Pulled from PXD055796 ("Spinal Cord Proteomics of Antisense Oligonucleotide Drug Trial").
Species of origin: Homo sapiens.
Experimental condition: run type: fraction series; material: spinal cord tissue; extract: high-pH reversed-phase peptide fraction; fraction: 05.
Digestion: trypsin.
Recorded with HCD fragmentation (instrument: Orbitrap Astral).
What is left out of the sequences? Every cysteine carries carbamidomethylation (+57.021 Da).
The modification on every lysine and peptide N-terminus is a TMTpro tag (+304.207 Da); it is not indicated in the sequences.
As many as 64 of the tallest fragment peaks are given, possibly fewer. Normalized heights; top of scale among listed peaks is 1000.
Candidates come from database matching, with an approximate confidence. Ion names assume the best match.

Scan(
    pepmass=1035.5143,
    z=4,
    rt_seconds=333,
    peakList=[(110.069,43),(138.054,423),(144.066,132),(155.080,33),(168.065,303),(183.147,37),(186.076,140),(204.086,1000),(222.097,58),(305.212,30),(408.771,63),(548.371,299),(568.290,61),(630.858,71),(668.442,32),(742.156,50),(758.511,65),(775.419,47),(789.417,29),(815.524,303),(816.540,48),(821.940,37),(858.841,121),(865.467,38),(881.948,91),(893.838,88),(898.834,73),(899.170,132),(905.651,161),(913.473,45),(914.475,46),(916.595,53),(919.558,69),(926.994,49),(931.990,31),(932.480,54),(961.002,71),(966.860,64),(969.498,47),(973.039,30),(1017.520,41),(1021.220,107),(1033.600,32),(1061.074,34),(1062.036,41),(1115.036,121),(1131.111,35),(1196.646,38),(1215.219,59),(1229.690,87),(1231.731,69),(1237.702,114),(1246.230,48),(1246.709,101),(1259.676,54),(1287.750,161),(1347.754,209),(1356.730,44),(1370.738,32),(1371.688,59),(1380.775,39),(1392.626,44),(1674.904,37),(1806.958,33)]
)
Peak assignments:
m/z 548.371: y2
m/z 758.511: y4
m/z 815.524: y5
m/z 1231.731: y9
m/z 668.442: b3
m/z 919.558: b5
m/z 1033.600: b6
m/z 630.858: b8²⁺
m/z 789.417: b11²⁺
m/z 1806.958: y14-NH3
m/z 138.054: ox HexNAc fragment
m/z 144.066: ox HexNAc fragment
m/z 168.065: ox HexNAc-2H2O
m/z 186.076: ox HexNAc-H2O
m/z 204.086: ox HexNAc
m/z 898.834: Y1³⁺
m/z 1246.230: Y0²⁺
m/z 1347.754: Y1²⁺
m/z 155.080: int. GP
m/z 110.069: Imm-H
m/z 305.212: tag ion
m/z 899.170: Y1³⁺ isotope
Suggested sequence: LHINHNNLTESVGPLPK plus an N-glycan near 1648 Da; its composition is open
Conf.: 90%